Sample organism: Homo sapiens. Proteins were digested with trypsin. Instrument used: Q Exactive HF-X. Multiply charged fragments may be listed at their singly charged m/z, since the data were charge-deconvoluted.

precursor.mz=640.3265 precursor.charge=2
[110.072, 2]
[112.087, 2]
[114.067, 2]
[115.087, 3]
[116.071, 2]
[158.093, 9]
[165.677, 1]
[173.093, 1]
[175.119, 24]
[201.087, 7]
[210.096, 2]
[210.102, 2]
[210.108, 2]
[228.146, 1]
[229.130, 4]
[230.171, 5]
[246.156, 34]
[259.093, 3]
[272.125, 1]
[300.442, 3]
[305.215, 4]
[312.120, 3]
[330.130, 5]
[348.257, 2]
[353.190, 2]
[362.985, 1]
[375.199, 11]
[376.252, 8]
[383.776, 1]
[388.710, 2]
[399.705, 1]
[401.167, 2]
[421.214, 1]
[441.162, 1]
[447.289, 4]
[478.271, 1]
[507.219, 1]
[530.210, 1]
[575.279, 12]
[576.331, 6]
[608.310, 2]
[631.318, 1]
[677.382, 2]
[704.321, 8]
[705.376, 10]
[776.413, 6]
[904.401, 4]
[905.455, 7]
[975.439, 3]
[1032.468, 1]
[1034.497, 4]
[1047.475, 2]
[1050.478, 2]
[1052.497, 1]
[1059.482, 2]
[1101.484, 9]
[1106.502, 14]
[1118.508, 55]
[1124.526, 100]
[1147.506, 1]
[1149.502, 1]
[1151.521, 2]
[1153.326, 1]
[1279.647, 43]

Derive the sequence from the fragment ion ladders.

Precursor m/z 640.3265 at 2+ works out to 1278.638 Da neutral mass.

y series, read from the C-terminus, starting from water plus a proton (19.018):
y1 175.119: +156.101 = R
y2 246.156: +71.037 = A
y3 375.199: +129.043 = E
y5 575.279: +200.080 = a gap (could be A + E, or C + P, in either order)
y6 704.321: +129.042 = E
y8 904.401: +200.080 = a gap (could be A + E, or C + P, in either order)
The last y ion falls 375.24 short of MH+, which corresponds to A with the terminal +304.21

Reading from the N-terminal end, the b series starts at a proton (1.007):
b1 376.252: +375.245 = A with the terminal +304.21
b2 447.289: +71.037 = A
b3 576.331: +129.042 = E
b4 705.376: +129.045 = E
b5 776.413: +71.037 = A
b6 905.455: +129.042 = E
b7 1034.497: +129.042 = E
Gap from the last b ion to MH+ - H2O: 227.14 = a gap (could be A + R, or L/I + N, or Q + V, in either order)

The matched sequence, [TMTpro]-AAEEAEEAR, has a theoretical mass of 1278.638 Da.

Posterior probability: 99%
Identified fragments: y1+ = 175.119, y2+ = 246.156, y3+ = 375.199, y5+ = 575.279, y6+ = 704.321, y8+ = 904.401, b1+ = 376.252, b2+ = 447.289, b3+ = 576.331, b4+ = 705.376, b5+ = 776.413, b6+ = 905.455, b7+ = 1034.497, y1-NH3+ = 158.093, y2-H2O+ = 228.146, y2-NH3+ = 229.130, a1+ = 348.257, a4+ = 677.382, parent-H2O++ = 631.318, parent+ = 1279.647, internal AEE-H2O = 312.120, internal AEE = 330.130, internal AEEA = 401.167, immonium R-NH3 = 112.087, whole tag = 305.215